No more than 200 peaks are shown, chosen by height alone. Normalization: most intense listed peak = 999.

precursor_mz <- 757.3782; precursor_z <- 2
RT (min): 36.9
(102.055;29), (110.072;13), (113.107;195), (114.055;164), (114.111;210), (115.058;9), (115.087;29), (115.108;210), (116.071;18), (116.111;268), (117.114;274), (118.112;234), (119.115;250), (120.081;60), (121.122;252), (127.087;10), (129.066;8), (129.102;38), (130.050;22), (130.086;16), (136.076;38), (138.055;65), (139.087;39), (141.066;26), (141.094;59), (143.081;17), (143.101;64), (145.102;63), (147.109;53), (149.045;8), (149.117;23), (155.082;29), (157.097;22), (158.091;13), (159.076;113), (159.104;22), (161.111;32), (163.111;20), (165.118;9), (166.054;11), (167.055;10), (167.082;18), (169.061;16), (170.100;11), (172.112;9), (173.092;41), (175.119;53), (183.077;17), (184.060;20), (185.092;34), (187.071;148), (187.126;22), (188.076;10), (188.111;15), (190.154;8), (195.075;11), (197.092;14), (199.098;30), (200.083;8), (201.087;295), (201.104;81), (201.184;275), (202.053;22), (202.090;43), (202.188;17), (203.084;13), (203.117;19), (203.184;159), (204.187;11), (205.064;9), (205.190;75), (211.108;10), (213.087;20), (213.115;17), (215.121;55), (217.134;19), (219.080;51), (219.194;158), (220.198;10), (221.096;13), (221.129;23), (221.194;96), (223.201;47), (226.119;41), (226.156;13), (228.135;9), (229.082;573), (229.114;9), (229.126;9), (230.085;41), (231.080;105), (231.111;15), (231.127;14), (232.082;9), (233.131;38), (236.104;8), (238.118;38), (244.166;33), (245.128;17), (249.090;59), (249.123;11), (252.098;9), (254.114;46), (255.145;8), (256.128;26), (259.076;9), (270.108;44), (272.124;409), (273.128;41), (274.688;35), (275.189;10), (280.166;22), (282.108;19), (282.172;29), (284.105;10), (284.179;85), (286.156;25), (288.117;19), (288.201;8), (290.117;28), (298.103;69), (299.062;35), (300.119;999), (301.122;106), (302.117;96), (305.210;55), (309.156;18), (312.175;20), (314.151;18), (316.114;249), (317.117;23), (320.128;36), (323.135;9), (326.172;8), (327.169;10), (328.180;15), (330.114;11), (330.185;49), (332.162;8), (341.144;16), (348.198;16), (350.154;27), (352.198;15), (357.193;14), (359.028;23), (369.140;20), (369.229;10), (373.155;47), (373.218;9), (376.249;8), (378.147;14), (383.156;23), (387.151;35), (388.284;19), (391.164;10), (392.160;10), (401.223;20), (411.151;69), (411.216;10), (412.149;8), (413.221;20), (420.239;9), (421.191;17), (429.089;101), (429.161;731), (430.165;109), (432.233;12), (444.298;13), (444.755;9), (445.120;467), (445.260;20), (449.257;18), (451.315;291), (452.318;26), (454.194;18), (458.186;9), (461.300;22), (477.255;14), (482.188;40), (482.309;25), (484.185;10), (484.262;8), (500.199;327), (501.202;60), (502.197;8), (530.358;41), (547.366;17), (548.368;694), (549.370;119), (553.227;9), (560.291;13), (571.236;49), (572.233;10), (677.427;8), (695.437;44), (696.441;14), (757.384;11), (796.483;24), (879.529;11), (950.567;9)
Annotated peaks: y1+ +K(itraq8) 451.315; y2+ +P 548.368; y3+ +F 695.437; y4+ +T 796.483; b2+ +(ac)-AD 229.082; b3+ +A 300.119; b4+ +E 429.161; b5+ +A 500.199; b6+ +A 571.236; y2-H2O+ 530.358; y3-H2O+ 677.427; y5-CH4SO+ 879.529; y6-CH4SO+ 950.567; b3-H2O+ 282.108; b4-H2O+ 411.151; b5-H2O+ 482.188; b6-H2O+ 553.227; a2+ 201.087; a3+ 272.124; precursor++ 757.384; internal AA-CO 115.087; internal AA 143.081; internal DA-CO 159.076; internal DA 187.071; internal FP-CO 217.134; internal AM(ox) 219.080; internal M(ox)T-CO 221.096; internal TF-CO 221.129; internal M(ox)T-H2O 231.080; internal TF-H2O 231.111; internal FP 245.128; internal M(ox)T 249.090; internal TF 249.123; internal AAM(ox) 290.117; internal DAE-H2O 298.103; internal AM(ox)T-H2O 302.117; internal DAE 316.114; internal AM(ox)T 320.128; internal DAEA 387.151; internal AAM(ox)T 391.164; immonium E 102.055; cleaved tag 305.210; reporter 113.107; reporter 114.111; reporter 115.108; reporter 116.111; reporter 117.114; reporter 118.112; reporter 119.115; reporter 121.122; internal DA iso1 188.076; b2+ iso1 230.085; internal M(ox)T-H2O iso1 232.082; a3+ iso1 273.128; b3+ iso1 301.122; internal DAE iso1 317.117; b4-H2O+ iso1 412.149; b4+ iso1 430.165; y1+ iso1 452.318; b5+ iso1 501.202; b5+ iso2 502.197; y2+ iso1 549.370; b6+ iso1 572.233; y3+ iso1 696.441
Best match: (ac)-ADAEAAM(ox)TFPK(itraq8)
Match probability: 0.99
Mods: acetylation on the N-terminus, oxidation on M7 and an iTRAQ 8-plex tag on K11; Monoisotopic mass: 1512.7437 Da; Error: -1.2 ppm; Matched intensity: 66%; Order taken from the database: A1-D2

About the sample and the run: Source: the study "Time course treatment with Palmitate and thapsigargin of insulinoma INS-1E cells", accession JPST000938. The sample derives from Rattus rattus. Sample details: material: INS-1E insulinoma cells; strain: INS-1E. The peptides come from proteins digested with trypsin. MS/MS on LTQ Orbitrap Velos, fragmentation by HCD.